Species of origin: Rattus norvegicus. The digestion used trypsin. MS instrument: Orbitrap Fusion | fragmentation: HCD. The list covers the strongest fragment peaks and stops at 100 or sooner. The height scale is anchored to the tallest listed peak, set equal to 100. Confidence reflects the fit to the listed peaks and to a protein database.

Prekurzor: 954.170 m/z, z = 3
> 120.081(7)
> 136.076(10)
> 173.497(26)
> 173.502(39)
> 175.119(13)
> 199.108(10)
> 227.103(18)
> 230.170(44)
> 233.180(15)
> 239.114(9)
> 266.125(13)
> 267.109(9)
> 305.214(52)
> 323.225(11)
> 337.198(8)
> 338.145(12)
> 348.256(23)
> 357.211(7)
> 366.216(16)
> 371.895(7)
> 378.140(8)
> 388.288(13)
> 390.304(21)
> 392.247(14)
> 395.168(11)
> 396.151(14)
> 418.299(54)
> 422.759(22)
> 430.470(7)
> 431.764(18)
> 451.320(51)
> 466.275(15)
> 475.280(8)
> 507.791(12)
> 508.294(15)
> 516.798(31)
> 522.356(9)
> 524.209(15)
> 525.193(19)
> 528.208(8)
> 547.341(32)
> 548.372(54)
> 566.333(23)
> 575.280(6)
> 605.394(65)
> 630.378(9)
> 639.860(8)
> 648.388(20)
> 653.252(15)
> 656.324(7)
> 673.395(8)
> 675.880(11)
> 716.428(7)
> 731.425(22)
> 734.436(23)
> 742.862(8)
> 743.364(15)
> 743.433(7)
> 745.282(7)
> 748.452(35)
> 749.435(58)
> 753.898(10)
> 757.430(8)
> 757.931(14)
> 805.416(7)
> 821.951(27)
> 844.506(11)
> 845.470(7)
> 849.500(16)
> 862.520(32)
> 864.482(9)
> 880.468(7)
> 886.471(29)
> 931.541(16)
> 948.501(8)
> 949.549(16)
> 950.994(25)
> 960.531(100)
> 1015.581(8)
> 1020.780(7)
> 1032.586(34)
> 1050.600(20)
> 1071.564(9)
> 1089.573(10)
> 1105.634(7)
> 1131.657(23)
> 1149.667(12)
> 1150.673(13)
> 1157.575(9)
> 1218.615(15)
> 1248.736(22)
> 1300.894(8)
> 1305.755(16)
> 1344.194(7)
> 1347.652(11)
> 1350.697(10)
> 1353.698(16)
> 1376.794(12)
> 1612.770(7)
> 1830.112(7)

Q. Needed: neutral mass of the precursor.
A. Computed: 2859.488 Da. Method: (m/z − 1.00728) × 3.

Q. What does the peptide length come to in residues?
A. Residues: 21.

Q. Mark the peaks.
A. 199.108: internal EP-CO, 227.103: internal EP, 239.114: internal HE-CO, 266.125: internal GAH, 267.109: internal HE, 305.214: intact tag, 338.145: internal AHE, 357.211: internal TVVG, 378.140: internal HEE-H2O, 390.304: a1, 395.168: internal GAHE, 396.151: internal HEE, 418.299: b1, 451.320: y1, 525.193: internal HEEE, 547.341: b2, 548.372: y2, 605.394: y3, 630.378: b3-H2O, 648.388: b3, 716.428: y4-H2O, 731.425: b4-H2O, 734.436: y4, 742.862: y10^2, 749.435: b4, 757.430: b12^2, 757.931: b12^2 M+1, 821.951: b13^2, 844.506: b5-H2O, 845.470: y5-H2O, 862.520: b5, 886.471: b14^2, 931.541: b6-H2O, 948.501: p-NH3^3, 949.549: b6, 950.994: b15^2, 960.531: y6, 1032.586: b7-H2O, 1050.600: b7, 1071.564: y7-H2O, 1089.573: y7, 1131.657: b8-H2O, 1149.667: b8, 1150.673: b8 M+1, 1218.615: y8, 1248.736: b9, 1305.755: b10, 1347.652: y9, 1376.794: b11, 1612.770: y12

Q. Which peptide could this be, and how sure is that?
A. (tmtpro)-LETTISTVVGAHEEEPEEGPK(tmtpro)
Confidence: 99%

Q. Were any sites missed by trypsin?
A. No.

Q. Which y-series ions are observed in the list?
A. y1, y2, y3, y4, y6, y7, y8, y9, y10 and y12.